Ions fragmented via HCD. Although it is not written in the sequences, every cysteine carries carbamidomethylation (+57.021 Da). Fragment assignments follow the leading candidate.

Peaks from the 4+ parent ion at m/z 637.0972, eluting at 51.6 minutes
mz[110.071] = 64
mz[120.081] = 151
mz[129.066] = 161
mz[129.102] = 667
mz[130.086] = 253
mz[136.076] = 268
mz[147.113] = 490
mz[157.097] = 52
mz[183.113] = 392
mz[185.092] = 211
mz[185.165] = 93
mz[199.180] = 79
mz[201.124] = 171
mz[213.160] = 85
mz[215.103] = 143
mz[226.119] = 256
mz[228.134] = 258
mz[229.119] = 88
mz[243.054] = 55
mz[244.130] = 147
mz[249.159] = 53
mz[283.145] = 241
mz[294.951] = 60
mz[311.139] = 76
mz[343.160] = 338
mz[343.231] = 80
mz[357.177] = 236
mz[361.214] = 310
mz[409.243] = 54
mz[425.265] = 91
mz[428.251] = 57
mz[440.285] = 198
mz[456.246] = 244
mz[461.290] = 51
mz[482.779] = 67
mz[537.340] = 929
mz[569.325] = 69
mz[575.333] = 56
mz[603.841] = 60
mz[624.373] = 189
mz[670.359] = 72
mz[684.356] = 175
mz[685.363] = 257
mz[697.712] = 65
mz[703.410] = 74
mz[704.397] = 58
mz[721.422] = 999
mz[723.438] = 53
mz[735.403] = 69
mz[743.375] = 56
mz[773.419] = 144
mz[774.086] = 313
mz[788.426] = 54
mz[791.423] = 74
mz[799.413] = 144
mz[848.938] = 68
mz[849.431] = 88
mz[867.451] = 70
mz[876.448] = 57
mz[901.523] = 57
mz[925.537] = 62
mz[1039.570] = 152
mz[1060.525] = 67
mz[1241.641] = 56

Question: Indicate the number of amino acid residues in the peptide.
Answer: The peptide has 23 residues.

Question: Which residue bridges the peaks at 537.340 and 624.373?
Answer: The spacing of 87.033 matches serine (S), whose residue mass is 87.032.

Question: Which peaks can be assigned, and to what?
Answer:
110.071,Imm-H
129.066,b2
129.102,y1-18
130.086,y1-17
136.076,Imm-Y
147.113,y1
157.097,internal PS-28
185.092,internal PS
201.124,internal DL-28
215.103,internal VD
228.134,b3
229.119,internal DL
244.130,internal DK
343.160,b4
343.231,y3
361.214,y7^2
425.265,y8^2
428.251,a5
440.285,y4
456.246,b5
482.779,y9^2
537.340,y5
569.325,b6
603.841,y11^2
624.373,y6
670.359,b12^2
684.356,b7
685.363,y12^2
703.410,y7-18
704.397,y7-17
721.422,y7
773.419,y20^3
791.423,b14^2
848.938,b15^2
867.451,y15^2
925.537,b9
1039.570,b10

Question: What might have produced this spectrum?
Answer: GAVDLLDKLNHYLEDKPSPPPVK (0.99)

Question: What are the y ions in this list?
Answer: y1, y3, y4, y5, y6, y7, y8, y9, y11, y12, y15 and y20.

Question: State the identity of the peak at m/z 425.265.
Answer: The identity of the m/z 425.265 peak is y8^2: the last 8 residues (KPSPPPVK), charge 2+.